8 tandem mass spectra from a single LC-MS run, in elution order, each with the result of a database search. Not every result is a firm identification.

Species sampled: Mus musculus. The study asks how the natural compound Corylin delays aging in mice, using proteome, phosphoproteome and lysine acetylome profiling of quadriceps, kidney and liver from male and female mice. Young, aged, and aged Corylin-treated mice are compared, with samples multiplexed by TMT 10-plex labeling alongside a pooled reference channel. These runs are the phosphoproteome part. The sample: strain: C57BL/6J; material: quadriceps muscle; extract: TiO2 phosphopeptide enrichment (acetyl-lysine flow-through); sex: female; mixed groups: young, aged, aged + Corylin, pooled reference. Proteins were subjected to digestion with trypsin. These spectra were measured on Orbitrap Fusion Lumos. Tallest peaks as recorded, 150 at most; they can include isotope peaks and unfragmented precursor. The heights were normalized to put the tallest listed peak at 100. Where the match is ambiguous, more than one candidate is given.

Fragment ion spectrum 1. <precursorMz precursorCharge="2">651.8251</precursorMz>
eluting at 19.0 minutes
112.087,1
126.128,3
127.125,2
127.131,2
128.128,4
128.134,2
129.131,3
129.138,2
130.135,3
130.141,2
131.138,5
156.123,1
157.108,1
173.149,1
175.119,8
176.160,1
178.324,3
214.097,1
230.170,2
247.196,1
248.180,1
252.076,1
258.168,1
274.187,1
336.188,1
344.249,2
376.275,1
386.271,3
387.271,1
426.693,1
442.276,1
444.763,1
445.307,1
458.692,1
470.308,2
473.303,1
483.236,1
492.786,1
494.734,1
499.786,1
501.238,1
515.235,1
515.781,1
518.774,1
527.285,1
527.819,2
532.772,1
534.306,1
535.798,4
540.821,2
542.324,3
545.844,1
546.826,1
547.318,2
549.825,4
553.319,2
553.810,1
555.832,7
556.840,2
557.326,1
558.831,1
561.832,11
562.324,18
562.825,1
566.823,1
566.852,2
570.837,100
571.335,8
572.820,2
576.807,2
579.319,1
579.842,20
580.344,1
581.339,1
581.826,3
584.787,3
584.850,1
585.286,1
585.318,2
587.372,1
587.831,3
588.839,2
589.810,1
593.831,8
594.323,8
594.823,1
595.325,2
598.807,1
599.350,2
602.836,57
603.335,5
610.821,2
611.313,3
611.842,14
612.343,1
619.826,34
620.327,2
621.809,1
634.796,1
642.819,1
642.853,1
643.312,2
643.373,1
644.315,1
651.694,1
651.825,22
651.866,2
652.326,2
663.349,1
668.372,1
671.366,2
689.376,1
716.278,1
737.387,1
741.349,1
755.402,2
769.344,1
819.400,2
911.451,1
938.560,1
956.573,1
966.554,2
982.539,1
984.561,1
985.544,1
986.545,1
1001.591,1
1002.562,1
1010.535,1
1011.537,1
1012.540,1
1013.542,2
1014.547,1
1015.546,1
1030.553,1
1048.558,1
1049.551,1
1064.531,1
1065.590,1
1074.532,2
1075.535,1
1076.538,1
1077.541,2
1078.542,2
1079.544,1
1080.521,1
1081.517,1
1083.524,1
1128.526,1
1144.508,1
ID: [+229.1629]-RS[+79.9663]SEM[+15.9949]LVR
Certainty: possible
Next best: [+229.1629]-RSS[+79.9663]EM[+15.9949]LVR - possible
These differ only in where the modification sits.
Ions assigned, taking the likeliest candidate: y1+ = 175.119, y2+ = 274.187, y4+ = 534.306, y5+ = 663.349, b1+ = 386.271, b4+ = 769.344, b5++ = 458.692, b6++ = 515.235, b7+ = 1128.526, y1-H2O+ = 157.108, y4-CH4SO+ = 470.308, y5-CH4SO+ = 599.350, y7-H3PO4+ = 819.400, b3-H3PO4+ = 542.324, b4-H3PO4+ = 671.366, b4-H3PO4++ = 336.188, b7-H3PO4+ = 1030.553, b7-CH4SO+ = 1064.531, b7-H3PO4++ = 515.781, a4+ = 741.349, parent-H3PO4++ = 602.836, parent-CH4SO++ = 619.826, parent-H2O++ = 642.819, parent-NH3++ = 643.312, parent++ = 651.825, immonium R-NH3 = 112.087, cleaved tag = 230.170, tag reporter = 126.128, tag reporter = 127.125, tag reporter = 127.131, tag reporter = 128.128, tag reporter = 128.134, tag reporter = 129.131, tag reporter = 129.138, tag reporter = 130.135, tag reporter = 130.141, tag reporter = 131.138, b1+ M+1 = 387.271, parent-H3PO4++ M+1 = 603.335, parent-CH4SO++ M+1 = 620.327, parent++ M+1 = 652.326

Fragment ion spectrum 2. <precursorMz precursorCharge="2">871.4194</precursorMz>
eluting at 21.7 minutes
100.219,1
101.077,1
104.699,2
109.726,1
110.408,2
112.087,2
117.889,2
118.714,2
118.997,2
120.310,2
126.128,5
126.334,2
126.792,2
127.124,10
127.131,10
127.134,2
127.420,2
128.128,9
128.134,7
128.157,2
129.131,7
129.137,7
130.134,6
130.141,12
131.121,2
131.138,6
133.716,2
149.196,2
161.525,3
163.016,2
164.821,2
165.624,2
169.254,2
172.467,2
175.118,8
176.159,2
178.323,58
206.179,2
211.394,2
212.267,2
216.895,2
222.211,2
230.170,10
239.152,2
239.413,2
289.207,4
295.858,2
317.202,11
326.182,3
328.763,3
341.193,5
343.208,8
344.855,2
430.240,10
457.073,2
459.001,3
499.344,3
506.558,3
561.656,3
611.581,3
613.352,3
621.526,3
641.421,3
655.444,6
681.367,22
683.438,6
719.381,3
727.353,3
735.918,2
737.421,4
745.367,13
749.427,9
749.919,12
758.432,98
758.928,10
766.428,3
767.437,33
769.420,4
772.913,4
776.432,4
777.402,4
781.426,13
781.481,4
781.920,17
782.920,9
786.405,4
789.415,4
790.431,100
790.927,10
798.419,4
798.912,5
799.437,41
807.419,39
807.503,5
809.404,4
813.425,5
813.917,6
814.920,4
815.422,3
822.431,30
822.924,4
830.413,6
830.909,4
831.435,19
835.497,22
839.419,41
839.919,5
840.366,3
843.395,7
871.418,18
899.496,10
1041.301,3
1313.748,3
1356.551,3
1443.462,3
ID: [+229.1629]-SPIRM[+15.9949]S[+79.9663]PAM[+15.9949]SPAR
Certainty: probable
Next best: none
Ions assigned: y1+ = 175.118, y3+ = 343.208, y4+ = 430.240, y7+ = 745.367, b1+ = 317.202, b4+ = 683.438, y3-NH3+ = 326.182, y7-CH4SO+ = 681.367, y7-H2O+ = 727.353, b6-H3PO4+ = 899.496, a1+ = 289.207, a3+ = 499.344, a4+ = 655.444, parent-H3PO4++ = 822.431, parent-CH4SO++ = 839.419, parent++ = 871.418, immonium R-NH3 = 112.087, cleaved tag = 230.170, tag reporter = 126.128, tag reporter = 127.124, tag reporter = 127.131, tag reporter = 127.134, tag reporter = 128.128, tag reporter = 128.134, tag reporter = 129.131, tag reporter = 129.137, tag reporter = 130.134, tag reporter = 130.141, tag reporter = 131.138, parent-CH4SO++ M+1 = 839.919

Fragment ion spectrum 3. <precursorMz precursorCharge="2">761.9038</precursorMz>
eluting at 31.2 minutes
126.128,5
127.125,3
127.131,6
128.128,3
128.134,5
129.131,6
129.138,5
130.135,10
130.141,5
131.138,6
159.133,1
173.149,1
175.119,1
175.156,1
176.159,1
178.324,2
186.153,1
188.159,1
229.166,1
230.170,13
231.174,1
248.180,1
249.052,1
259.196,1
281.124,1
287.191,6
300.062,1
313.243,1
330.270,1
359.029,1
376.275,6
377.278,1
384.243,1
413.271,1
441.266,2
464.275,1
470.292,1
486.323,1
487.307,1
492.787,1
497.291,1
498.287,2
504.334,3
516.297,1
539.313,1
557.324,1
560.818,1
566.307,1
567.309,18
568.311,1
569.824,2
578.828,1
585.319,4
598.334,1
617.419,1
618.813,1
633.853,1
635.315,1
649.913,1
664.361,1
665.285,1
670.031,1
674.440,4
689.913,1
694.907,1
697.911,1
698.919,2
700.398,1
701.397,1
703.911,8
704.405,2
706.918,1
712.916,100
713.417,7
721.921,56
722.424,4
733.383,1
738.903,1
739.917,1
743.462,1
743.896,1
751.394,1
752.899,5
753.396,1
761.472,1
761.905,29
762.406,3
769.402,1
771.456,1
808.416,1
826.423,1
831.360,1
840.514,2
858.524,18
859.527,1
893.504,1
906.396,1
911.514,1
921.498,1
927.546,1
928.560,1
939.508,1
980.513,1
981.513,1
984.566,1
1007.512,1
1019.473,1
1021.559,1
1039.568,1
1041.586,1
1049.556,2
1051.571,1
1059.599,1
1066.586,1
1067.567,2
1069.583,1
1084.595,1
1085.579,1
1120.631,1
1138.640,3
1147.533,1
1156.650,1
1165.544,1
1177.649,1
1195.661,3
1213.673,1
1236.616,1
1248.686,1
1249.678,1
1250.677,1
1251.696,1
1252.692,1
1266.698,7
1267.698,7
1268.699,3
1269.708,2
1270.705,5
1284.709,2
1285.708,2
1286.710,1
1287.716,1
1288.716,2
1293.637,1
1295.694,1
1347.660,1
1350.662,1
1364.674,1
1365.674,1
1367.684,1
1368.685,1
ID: [+229.1629]-GPGGS[+79.9663]PSGLQK[+229.1629]
Certainty: probable
Next best: none
Ions assigned: y1+ = 376.275, y2+ = 504.334, y3+ = 617.419, y4+ = 674.440, y6+ = 858.524, y10+ = 1236.616, y10++ = 618.813, b1+ = 287.191, b2+ = 384.243, b3+ = 441.266, b4+ = 498.287, b5+ = 665.285, b8+ = 906.396, b9+ = 1019.473, b10+ = 1147.533, y2-H2O+ = 486.323, y2-NH3+ = 487.307, y5-H2O+ = 743.462, y6-H2O+ = 840.514, y7-H3PO4+ = 927.546, y7-H2O+ = 1007.512, y7-H3PO4++ = 464.275, y8-H3PO4+ = 984.566, y8-H3PO4++ = 492.787, y9-H3PO4+ = 1041.586, y10-H3PO4+ = 1138.640, y10-H3PO4++ = 569.824, b5-H3PO4+ = 567.309, b6-H3PO4+ = 664.361, b7-H3PO4+ = 751.394, b7-H2O+ = 831.360, b8-H3PO4+ = 808.416, b9-H3PO4+ = 921.498, b10-H3PO4+ = 1049.556, a1+ = 259.196, a3+ = 413.271, a4+ = 470.292, parent-H3PO4++ = 712.916, parent-H2O++ = 752.899, parent++ = 761.905, cleaved tag = 230.170, tag reporter = 126.128, tag reporter = 127.125, tag reporter = 127.131, tag reporter = 128.128, tag reporter = 128.134, tag reporter = 129.131, tag reporter = 129.138, tag reporter = 130.135, tag reporter = 130.141, tag reporter = 131.138, cleaved tag M+1 = 231.174, y1+ M+1 = 377.278, b5-H3PO4+ M+1 = 568.311, parent-H3PO4++ M+1 = 713.417, parent-H2O++ M+1 = 753.396, parent++ M+1 = 762.406, y6+ M+1 = 859.527

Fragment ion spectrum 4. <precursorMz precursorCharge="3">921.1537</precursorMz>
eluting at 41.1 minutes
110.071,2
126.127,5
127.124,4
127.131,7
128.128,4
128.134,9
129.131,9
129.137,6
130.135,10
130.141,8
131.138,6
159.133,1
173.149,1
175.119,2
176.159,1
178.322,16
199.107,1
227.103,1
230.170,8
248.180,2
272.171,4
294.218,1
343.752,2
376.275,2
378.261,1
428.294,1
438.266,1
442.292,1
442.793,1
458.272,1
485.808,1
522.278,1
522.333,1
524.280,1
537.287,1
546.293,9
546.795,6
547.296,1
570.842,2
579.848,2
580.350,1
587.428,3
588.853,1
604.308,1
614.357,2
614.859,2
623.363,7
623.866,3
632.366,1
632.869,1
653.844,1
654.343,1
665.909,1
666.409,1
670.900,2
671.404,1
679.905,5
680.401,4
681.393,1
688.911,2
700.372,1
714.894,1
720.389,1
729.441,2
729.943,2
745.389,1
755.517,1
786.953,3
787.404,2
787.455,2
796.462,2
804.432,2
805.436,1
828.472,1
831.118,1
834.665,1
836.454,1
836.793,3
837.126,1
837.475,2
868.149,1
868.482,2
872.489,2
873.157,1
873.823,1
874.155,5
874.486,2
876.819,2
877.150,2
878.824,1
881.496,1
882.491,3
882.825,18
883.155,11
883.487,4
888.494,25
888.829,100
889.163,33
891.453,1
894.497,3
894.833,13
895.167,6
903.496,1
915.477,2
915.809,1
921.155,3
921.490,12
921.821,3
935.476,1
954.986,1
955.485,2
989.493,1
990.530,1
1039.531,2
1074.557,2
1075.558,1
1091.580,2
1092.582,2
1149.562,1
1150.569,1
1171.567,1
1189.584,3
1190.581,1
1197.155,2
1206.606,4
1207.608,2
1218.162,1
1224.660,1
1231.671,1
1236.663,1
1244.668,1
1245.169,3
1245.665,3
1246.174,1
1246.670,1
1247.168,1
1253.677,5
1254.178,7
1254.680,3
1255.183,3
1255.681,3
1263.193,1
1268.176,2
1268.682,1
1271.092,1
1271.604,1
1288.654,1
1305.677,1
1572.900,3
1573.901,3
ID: [+229.1629]-K[+229.1629]VS[+79.9663]QSTSSLVDTSVSTTSRPR
Certainty: likely
Next best: [+229.1629]-K[+229.1629]VSQS[+79.9663]TSSLVDTSVSTTSRPR - unlikely; [+229.1629]-K[+229.1629]VSQSTSS[+79.9663]LVDTSVSTTSRPR - unlikely
These differ only in where the modification sits.
Ions assigned, taking the likeliest candidate: y1+ = 175.119, y2+ = 272.171, y7+ = 804.432, y8+ = 903.496, y9+ = 990.530, y10+ = 1091.580, y10++ = 546.293, y11+ = 1206.606, y12+ = 1305.677, y18++ = 954.986, b1+ = 587.428, b1++ = 294.218, b2++ = 343.752, y6-NH3+ = 700.372, y7-NH3+ = 787.404, y10-NH3+ = 1074.557, y10-H2O++ = 537.287, y11-NH3+ = 1189.584, y12-NH3+ = 1288.654, y19-H3PO4++ = 989.493, b3-H3PO4+ = 755.517, b3-H3PO4++ = 378.261, b4-H3PO4++ = 442.292, b5-H3PO4++ = 485.808, b7-H3PO4++ = 579.848, b8-H3PO4++ = 623.363, b9-H3PO4++ = 679.905, b10-H3PO4++ = 729.441, b11-H3PO4+ = 1572.900, b11-H3PO4++ = 786.953, b12-H3PO4++ = 837.475, parent-H3PO4+++ = 888.494, parent-NH3+++ = 915.477, parent+++ = 921.155, cleaved tag = 230.170, tag reporter = 126.127, tag reporter = 127.124, tag reporter = 127.131, tag reporter = 128.128, tag reporter = 128.134, tag reporter = 129.131, tag reporter = 129.137, tag reporter = 130.135, tag reporter = 130.141, tag reporter = 131.138, y10++ M+1 = 546.795, y10++ M+2 = 547.296, b7-H3PO4++ M+1 = 580.350, b8-H3PO4++ M+1 = 623.866, b9-H3PO4++ M+1 = 680.401, b10-H3PO4++ M+1 = 729.943, b11-H3PO4++ M+1 = 787.455, y7+ M+1 = 805.436, parent-NH3+++ M+1 = 915.809, y18++ M+1 = 955.485, y10-NH3+ M+1 = 1075.558, y10+ M+1 = 1092.582, y11-NH3+ M+1 = 1190.581, y11+ M+1 = 1207.608, b11-H3PO4+ M+1 = 1573.901

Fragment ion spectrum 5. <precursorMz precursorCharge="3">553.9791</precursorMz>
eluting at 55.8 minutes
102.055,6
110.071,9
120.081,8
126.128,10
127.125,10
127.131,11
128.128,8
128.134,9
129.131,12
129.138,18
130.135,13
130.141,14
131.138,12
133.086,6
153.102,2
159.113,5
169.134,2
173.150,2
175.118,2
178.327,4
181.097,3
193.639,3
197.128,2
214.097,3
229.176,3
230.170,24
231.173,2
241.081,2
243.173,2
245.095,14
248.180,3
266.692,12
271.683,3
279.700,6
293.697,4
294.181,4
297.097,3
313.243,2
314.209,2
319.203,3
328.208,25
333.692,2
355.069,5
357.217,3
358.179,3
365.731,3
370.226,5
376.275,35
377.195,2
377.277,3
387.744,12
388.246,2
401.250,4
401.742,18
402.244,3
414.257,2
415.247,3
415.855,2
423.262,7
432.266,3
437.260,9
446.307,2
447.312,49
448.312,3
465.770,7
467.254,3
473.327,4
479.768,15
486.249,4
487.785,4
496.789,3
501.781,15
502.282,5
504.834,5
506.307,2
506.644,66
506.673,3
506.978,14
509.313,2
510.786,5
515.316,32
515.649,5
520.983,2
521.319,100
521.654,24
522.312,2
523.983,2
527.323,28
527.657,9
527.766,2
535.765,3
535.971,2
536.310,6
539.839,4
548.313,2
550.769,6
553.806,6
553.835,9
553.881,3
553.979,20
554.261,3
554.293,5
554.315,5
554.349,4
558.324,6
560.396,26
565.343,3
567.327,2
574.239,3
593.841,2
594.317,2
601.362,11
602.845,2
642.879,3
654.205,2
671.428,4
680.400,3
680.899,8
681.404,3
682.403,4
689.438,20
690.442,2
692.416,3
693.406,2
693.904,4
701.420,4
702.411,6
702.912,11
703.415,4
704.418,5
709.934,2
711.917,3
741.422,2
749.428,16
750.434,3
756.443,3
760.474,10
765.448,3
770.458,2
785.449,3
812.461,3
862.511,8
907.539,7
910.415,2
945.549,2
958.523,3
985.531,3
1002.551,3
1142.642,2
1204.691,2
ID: [+229.1629]-RVTS[+79.9663]FAELAK[+229.1629]
Certainty: probable
Next best: none
Ions assigned: y1+ = 376.275, y2+ = 447.312, y3+ = 560.396, y4+ = 689.438, y5+ = 760.474, y6+ = 907.539, b1++ = 193.639, b2++ = 243.173, b3++ = 293.697, b4++ = 377.195, b6++ = 486.249, b7++ = 550.769, y4-H2O+ = 671.428, b4-H3PO4++ = 328.208, b5-H3PO4++ = 401.742, b6-H3PO4++ = 437.260, b7-H3PO4+ = 1002.551, b7-H3PO4++ = 501.781, b8-H3PO4++ = 558.324, b9-H3PO4++ = 593.841, parent-H3PO4+++ = 521.319, parent+++ = 553.979, immonium E = 102.055, immonium F = 120.081, cleaved tag = 230.170, tag reporter = 126.128, tag reporter = 127.125, tag reporter = 127.131, tag reporter = 128.128, tag reporter = 128.134, tag reporter = 129.131, tag reporter = 129.138, tag reporter = 130.135, tag reporter = 130.141, tag reporter = 131.138, cleaved tag M+1 = 231.173, y1+ M+1 = 377.277, b5-H3PO4++ M+1 = 402.244, y2+ M+1 = 448.312, b7-H3PO4++ M+1 = 502.282, parent-H3PO4+++ M+1 = 521.654, parent+++ M+1 = 554.315, y4+ M+1 = 690.442

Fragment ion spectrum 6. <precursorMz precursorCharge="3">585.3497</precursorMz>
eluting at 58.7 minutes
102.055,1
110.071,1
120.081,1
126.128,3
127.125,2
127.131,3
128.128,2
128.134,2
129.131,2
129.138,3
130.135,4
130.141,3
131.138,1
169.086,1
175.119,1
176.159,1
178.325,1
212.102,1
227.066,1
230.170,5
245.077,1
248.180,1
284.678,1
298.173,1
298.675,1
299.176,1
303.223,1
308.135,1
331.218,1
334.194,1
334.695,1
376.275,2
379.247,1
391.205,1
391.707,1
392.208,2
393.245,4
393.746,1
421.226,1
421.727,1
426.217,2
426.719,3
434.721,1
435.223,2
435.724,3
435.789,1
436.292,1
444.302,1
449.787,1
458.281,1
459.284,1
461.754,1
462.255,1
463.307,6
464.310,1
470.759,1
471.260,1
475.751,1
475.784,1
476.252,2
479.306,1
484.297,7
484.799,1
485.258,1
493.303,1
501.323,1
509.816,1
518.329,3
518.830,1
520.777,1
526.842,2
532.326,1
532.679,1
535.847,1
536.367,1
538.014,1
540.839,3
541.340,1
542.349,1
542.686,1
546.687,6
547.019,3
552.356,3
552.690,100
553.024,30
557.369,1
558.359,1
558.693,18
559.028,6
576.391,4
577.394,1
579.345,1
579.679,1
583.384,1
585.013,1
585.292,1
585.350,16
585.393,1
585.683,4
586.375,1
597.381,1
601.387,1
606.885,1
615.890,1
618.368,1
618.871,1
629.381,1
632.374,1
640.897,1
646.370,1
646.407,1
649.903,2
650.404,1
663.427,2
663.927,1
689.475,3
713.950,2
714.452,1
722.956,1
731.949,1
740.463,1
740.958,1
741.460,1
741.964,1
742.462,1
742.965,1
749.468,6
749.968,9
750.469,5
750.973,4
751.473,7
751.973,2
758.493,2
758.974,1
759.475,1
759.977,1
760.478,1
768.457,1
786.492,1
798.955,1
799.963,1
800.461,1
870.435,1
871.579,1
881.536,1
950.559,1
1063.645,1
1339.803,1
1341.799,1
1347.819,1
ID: [+229.1629]-TLGQRLS[+79.9663]LLSK[+229.1629]
Certainty: confident
Next best: none
Ions assigned: y1+ = 376.275, y2+ = 463.307, y3+ = 576.391, y4+ = 689.475, b1+ = 331.218, b2+ = 444.302, b3+ = 501.323, b4+ = 629.381, b5++ = 393.245, b6++ = 449.787, b9++ = 646.370, y5-H3PO4+ = 758.493, y6-H3PO4+ = 871.579, y9-H3PO4++ = 606.885, y10-H3PO4++ = 663.427, b5-NH3+ = 768.457, b6-NH3+ = 881.536, b7-H3PO4++ = 484.297, b8-H3PO4++ = 540.839, b9-H3PO4++ = 597.381, b10-H3PO4++ = 640.897, a1+ = 303.223, a4+ = 601.387, parent-H3PO4+++ = 552.690, parent-H2O+++ = 579.345, parent+++ = 585.350, cleaved tag = 230.170, tag reporter = 126.128, tag reporter = 127.125, tag reporter = 127.131, tag reporter = 128.128, tag reporter = 128.134, tag reporter = 129.131, tag reporter = 129.138, tag reporter = 130.135, tag reporter = 130.141, tag reporter = 131.138, b5++ M+1 = 393.746, y2+ M+1 = 464.310, b7-H3PO4++ M+1 = 484.799, b8-H3PO4++ M+1 = 541.340, parent-H3PO4+++ M+1 = 553.024, y3+ M+1 = 577.394, parent-H2O+++ M+1 = 579.679, parent+++ M+1 = 585.683, y10-H3PO4++ M+1 = 663.927

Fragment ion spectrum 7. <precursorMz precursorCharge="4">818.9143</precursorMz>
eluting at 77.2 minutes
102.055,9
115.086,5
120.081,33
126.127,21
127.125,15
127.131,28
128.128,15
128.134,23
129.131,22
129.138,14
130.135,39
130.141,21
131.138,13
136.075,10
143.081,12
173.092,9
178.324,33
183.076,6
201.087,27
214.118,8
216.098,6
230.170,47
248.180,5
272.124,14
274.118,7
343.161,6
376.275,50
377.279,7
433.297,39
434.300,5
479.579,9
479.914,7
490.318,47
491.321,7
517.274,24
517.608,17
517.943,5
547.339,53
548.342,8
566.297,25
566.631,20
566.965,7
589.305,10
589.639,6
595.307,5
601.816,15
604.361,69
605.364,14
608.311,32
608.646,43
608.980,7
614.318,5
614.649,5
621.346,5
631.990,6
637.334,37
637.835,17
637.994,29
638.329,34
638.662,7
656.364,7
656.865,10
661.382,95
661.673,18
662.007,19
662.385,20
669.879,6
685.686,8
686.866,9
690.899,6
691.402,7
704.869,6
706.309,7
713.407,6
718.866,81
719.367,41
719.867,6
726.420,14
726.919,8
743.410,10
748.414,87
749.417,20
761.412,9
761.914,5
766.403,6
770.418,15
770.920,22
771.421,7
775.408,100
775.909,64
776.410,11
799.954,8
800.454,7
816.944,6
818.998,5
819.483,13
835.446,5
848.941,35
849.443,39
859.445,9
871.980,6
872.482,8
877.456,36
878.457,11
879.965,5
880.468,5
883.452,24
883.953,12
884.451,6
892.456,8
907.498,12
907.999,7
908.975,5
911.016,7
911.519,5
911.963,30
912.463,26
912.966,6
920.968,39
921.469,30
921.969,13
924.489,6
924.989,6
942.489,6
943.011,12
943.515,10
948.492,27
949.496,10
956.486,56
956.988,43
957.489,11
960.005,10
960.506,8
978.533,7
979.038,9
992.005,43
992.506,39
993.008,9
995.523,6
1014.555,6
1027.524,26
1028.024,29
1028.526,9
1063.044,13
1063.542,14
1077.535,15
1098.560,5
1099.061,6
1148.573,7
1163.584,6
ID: [+229.1629]-S[+79.9663]SM[+15.9949]K[+229.1629]TLAYLFSGAAAAAEAESGGGGGK[+229.1629]
Certainty: likely
Next best: [+229.1629]-SS[+79.9663]M[+15.9949]K[+229.1629]TLAYLFSGAAAAAEAESGGGGGK[+229.1629] - unlikely; [+229.1629]-SSM[+15.9949]K[+229.1629]T[+79.9663]LAYLFSGAAAAAEAESGGGGGK[+229.1629] - unlikely
These differ only in where the modification sits.
Ions assigned, taking the likeliest candidate: y1+ = 376.275, y2+ = 433.297, y3+ = 490.318, y4+ = 547.339, y5+ = 604.361, y6+ = 661.382, y7+ = 748.414, y8+ = 877.456, y9+ = 948.492, y10+ = 1077.535, y11+ = 1148.573, b6++ = 601.816, b7++ = 637.334, b8++ = 718.866, b9++ = 775.408, b10++ = 848.941, b11++ = 892.456, b12++ = 920.968, b13++ = 956.486, b14++ = 992.005, b15++ = 1027.524, b16++ = 1063.044, b17++ = 1098.560, y8-H2O+ = 859.445, b4-CH4SO+ = 924.489, b8-H3PO4++ = 669.879, b9-H3PO4++ = 726.420, b9-H2O++ = 766.403, b10-H3PO4++ = 799.954, b11-H2O++ = 883.452, b12-H3PO4++ = 871.980, b12-H2O++ = 911.963, b13-H3PO4++ = 907.498, b14-H3PO4++ = 943.011, b15-H3PO4++ = 978.533, int(AA-CO) = 115.086, int(AA) = 143.081, int(AE-CO) = 173.092, int(AE-H2O) = 183.076, int(AE) = 201.087, int(AAA) = 214.118, int(SGA) = 216.098, int(AAE) = 272.124, int(AAAE) = 343.161, immonium E = 102.055, immonium F = 120.081, immonium Y = 136.075, cleaved tag = 230.170, tag reporter = 126.127, tag reporter = 127.125, tag reporter = 127.131, tag reporter = 128.128, tag reporter = 128.134, tag reporter = 129.131, tag reporter = 129.138, tag reporter = 130.135, tag reporter = 130.141, tag reporter = 131.138, y1+ M+1 = 377.279, y2+ M+1 = 434.300, y3+ M+1 = 491.321, y4+ M+1 = 548.342, y5+ M+1 = 605.364, b7++ M+1 = 637.835, y6+ M+1 = 662.385, b8++ M+1 = 719.367, b8++ M+2 = 719.867, b9-H3PO4++ M+1 = 726.919, y7+ M+1 = 749.417, b9++ M+1 = 775.909, b9++ M+2 = 776.410, b10-H3PO4++ M+1 = 800.454, b10++ M+1 = 849.443, b12-H3PO4++ M+1 = 872.482, y8+ M+1 = 878.457, b11-H2O++ M+1 = 883.953, b11-H2O++ M+2 = 884.451, b13-H3PO4++ M+1 = 907.999, b12-H2O++ M+1 = 912.463, b12-H2O++ M+2 = 912.966, b12++ M+1 = 921.469, b12++ M+2 = 921.969, b14-H3PO4++ M+1 = 943.515, y9+ M+1 = 949.496, b13++ M+1 = 956.988, b13++ M+2 = 957.489, b15-H3PO4++ M+1 = 979.038, b14++ M+1 = 992.506, b14++ M+2 = 993.008, b15++ M+1 = 1028.024, b15++ M+2 = 1028.526, b16++ M+1 = 1063.542, b17++ M+1 = 1099.061

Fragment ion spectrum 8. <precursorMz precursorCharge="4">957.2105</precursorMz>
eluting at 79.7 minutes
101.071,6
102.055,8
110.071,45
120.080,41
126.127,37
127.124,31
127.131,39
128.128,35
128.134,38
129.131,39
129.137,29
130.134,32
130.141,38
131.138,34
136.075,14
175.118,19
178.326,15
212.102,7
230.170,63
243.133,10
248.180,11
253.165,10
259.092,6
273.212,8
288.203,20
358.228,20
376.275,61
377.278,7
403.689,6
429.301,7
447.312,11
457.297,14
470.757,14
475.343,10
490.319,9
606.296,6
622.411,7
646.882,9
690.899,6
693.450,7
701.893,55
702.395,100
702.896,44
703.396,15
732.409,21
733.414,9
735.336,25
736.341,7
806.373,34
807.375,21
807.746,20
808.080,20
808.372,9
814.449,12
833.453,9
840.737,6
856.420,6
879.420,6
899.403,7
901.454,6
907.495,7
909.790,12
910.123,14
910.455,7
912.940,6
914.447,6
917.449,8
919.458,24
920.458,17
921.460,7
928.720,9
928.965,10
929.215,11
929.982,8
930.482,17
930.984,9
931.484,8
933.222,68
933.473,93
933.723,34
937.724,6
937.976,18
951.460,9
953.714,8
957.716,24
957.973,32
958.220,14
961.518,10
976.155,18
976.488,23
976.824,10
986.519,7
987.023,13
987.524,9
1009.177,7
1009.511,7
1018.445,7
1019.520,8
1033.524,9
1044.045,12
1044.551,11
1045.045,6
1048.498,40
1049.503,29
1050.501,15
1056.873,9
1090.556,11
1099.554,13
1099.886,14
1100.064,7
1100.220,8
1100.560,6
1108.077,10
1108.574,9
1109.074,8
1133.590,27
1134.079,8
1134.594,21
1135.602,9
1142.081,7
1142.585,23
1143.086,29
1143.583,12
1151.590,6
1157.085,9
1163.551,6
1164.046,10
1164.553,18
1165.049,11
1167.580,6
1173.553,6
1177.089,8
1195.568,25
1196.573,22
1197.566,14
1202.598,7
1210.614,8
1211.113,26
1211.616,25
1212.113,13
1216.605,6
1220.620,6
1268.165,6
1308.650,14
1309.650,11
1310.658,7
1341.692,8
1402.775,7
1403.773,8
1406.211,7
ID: [+229.1629]-QVC[+45.9877]EALEFLHS[+79.9663]QNIGHFDIRPENIIYQTR
Certainty: probable
Next best: none
Ions assigned: y1+ = 175.118, y7+ = 907.495, y9+ = 1133.590, y11+ = 1402.775, y11++ = 701.893, y15++ = 929.982, y16++ = 986.519, b1+ = 358.228, b2+ = 457.297, b3+ = 606.296, b4+ = 735.336, b5+ = 806.373, b6+ = 919.458, b7+ = 1048.498, b8+ = 1195.568, b9+ = 1308.650, y8-NH3+ = 1019.520, y19-H3PO4++ = 1142.081, y20-H3PO4++ = 1210.614, b18-H3PO4++ = 1163.551, a2+ = 429.301, immonium Q = 101.071, immonium E = 102.055, immonium H = 110.071, immonium F = 120.080, immonium Y = 136.075, cleaved tag = 230.170, tag reporter = 126.127, tag reporter = 127.124, tag reporter = 127.131, tag reporter = 128.128, tag reporter = 128.134, tag reporter = 129.131, tag reporter = 129.137, tag reporter = 130.134, tag reporter = 130.141, tag reporter = 131.138, b4+ M+1 = 736.341, b5+ M+1 = 807.375, b5+ M+2 = 808.372, b6+ M+1 = 920.458, b6+ M+2 = 921.460, y15++ M+1 = 930.482, y15++ M+2 = 930.984, y15++ M+3 = 931.484, y16++ M+1 = 987.023, y16++ M+2 = 987.524, b7+ M+1 = 1049.503, b7+ M+2 = 1050.501, y9+ M+1 = 1134.594, y9+ M+2 = 1135.602, b18-H3PO4++ M+1 = 1164.046, b18-H3PO4++ M+2 = 1164.553, b18-H3PO4++ M+3 = 1165.049, b8+ M+1 = 1196.573, b9+ M+1 = 1309.650, b9+ M+2 = 1310.658, y11+ M+1 = 1403.773